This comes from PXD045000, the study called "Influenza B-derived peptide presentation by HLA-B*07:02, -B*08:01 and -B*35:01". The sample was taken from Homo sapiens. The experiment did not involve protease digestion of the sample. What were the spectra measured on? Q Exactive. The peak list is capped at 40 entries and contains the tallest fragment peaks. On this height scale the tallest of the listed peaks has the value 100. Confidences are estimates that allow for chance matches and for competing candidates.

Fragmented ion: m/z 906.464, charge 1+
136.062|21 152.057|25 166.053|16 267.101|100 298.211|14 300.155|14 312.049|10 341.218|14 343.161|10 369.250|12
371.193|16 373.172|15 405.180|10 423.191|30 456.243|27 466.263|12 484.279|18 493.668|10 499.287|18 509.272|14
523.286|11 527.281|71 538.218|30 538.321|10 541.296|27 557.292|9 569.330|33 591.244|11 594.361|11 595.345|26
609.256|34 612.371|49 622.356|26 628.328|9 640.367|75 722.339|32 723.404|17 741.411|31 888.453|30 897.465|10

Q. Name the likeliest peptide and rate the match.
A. LALADGVTM(ox), 99%

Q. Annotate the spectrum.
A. y1 166.053, y2 267.101, b3 298.211, int. LAD 300.155, int. ADGV 343.161, b4 369.250, int. ALAD 371.193, int. DGVT 373.172, y4-H2O 405.180, y4 423.191, b5-H2O 466.263, b5 484.279, b6-H2O 523.286, y5 538.218, b6 541.296, y6-H2O 591.244, y6 609.256, a7 612.371, b7-H2O 622.356, b7 640.367, y7 722.339, b8-H2O 723.404, b8 741.411, p-H2O 888.453